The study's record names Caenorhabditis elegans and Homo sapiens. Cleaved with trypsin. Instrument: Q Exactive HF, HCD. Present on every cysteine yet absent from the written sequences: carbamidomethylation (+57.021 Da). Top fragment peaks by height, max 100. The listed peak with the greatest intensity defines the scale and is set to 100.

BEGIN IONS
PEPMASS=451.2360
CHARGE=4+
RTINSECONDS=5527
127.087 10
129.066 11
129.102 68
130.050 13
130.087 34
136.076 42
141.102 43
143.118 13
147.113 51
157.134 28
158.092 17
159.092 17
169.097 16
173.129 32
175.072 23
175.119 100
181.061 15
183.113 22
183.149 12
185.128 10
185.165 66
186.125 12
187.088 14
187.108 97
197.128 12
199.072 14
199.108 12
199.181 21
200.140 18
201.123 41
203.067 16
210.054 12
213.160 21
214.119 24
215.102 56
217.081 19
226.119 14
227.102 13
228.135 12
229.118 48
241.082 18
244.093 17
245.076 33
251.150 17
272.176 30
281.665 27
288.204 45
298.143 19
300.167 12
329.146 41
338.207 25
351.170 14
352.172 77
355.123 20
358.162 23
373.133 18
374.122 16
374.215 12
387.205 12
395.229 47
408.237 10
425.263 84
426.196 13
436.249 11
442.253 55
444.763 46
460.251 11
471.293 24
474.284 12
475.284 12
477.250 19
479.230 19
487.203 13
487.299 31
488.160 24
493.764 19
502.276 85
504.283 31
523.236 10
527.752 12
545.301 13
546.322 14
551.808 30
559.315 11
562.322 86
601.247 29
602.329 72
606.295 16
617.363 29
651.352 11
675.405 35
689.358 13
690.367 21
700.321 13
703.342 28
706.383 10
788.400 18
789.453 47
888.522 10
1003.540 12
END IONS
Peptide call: IDEENVVDVNLHHLR
How sure: very high, 99%
Other candidates: nothing close
Mods: none; Elemental formula: C77H124N24O26; Theoretical neutral mass: 1800.9119 Da; Mass error: +1.7 ppm; Explained intensity: 37%; Bond coverage: 13 of 14; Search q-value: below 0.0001; From protein: p-GlycoProtein related (pgp-5, Q17645)
Annotated peaks: 175.119 y1 | 562.322 y4 | 502.276 y8^2 | 425.263 y3 | 229.118 b2 | 789.453 y6 | 395.229 y6^2 | 444.763 y7^2 | 288.204 y2 | 201.123 a2 | 329.146 DVN internal | 675.405 y5 | 551.808 y9^2 | 601.247 b5 | 281.665 y4^2 | 338.207 y5^2 | 488.160 DEEN internal | 358.162 b3 | 493.764 y8-NH3^2 | 158.092 y1-NH3 | 374.122 DEE internal | 545.301 y4-NH3 | 700.321 b6 | 487.203 b4 | 1003.540 y8 | 436.249 y7-NH3^2 | 408.237 y3-NH3 | 888.522 y7